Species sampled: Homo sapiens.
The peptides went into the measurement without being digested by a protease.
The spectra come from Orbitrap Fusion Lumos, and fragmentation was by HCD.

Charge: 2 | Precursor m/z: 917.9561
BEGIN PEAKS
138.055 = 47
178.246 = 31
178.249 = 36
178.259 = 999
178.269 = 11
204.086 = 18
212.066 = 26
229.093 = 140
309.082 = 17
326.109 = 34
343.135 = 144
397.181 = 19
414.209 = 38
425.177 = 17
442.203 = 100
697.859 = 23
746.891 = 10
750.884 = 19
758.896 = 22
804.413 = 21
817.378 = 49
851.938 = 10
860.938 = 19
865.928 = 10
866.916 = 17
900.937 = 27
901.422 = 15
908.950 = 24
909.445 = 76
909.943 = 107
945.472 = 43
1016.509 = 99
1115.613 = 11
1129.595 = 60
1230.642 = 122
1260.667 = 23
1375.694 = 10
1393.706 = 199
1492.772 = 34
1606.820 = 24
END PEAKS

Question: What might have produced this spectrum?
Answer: NNNVYTIAKRNVEGQD, very high

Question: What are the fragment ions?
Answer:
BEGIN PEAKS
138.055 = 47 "n/a"
178.246 = 31 "n/a"
178.249 = 36 "n/a"
178.259 = 999 "n/a"
178.269 = 11 "n/a"
204.086 = 18 "n/a"
212.066 = 26 "b2-NH3"
229.093 = 140 "b2"
309.082 = 17 "n/a"
326.109 = 34 "b3-NH3"
343.135 = 144 "b3"
397.181 = 19 "n/a"
414.209 = 38 "a4"
425.177 = 17 "b4-NH3"
442.203 = 100 "b4"
697.859 = 23 "n/a"
746.891 = 10 "y13(2+)"
750.884 = 19 "n/a"
758.896 = 22 "b13(2+)"
804.413 = 21 "n/a"
817.378 = 49 "y7"
851.938 = 10 "n/a"
860.938 = 19 "y15(2+)"
865.928 = 10 "n/a"
866.916 = 17 "n/a"
900.937 = 27 "n/a"
901.422 = 15 "n/a"
908.950 = 24 "prec-H2O(2+)"
909.445 = 76 "prec-NH3(2+)"
909.943 = 107 "prec-NH3(2+) iso1"
945.472 = 43 "y8"
1016.509 = 99 "y9"
1115.613 = 11 "n/a"
1129.595 = 60 "y10"
1230.642 = 122 "y11"
1260.667 = 23 "n/a"
1375.694 = 10 "y12-H2O"
1393.706 = 199 "y12"
1492.772 = 34 "y13"
1606.820 = 24 "y14"
END PEAKS

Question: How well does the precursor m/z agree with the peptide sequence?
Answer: We calculate m/z 917.9557, so the error is +0.4 ppm.

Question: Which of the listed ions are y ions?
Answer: y7, y8, y9, y10, y11, y12, y13, y14 and y15.

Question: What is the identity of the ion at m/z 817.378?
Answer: At m/z 817.378 the ion is y7, which denotes the last 7 residues (RNVEGQD), charge 1+.